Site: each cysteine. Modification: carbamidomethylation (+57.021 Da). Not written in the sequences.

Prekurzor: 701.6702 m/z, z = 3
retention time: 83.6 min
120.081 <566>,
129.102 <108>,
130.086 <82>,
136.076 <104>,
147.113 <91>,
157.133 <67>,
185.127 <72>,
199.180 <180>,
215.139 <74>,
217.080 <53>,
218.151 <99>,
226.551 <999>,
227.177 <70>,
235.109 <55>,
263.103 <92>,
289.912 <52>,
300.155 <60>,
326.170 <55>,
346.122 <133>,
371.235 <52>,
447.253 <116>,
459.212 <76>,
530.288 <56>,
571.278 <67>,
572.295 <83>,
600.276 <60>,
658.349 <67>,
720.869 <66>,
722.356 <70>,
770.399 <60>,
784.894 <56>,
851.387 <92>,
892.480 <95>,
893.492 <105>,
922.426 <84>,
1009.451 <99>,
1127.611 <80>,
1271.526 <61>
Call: LLSEEIFDFSAEQM(+15.99)TQAK
Probability: 0.99
Formula: C92H143N21O33S
Calculated mass: 2101.9878 Da
Precursor error: +0.5 ppm
Explained intensity: 41%
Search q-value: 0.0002
Interpreted peaks: 120.081: immonium F; 129.102: y1-H2O; 130.086: y1-NH3; 147.113: y1; 199.180: a2; 218.151: y2; 227.177: b2; 447.253: y4; 459.212: LSEE internal; 572.295: b5; 722.356: y6; 851.387: y7; 922.426: y8; 1009.451: y9

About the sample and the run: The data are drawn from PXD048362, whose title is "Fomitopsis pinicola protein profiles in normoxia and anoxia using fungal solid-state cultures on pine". Origin (species): Fomitopsis pinicola. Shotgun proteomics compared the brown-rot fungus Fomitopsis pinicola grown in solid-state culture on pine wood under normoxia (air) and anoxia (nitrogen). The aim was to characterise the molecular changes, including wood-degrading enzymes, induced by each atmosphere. The digest was prepared with trypsin. Analysis was carried out on Orbitrap Exploris 480.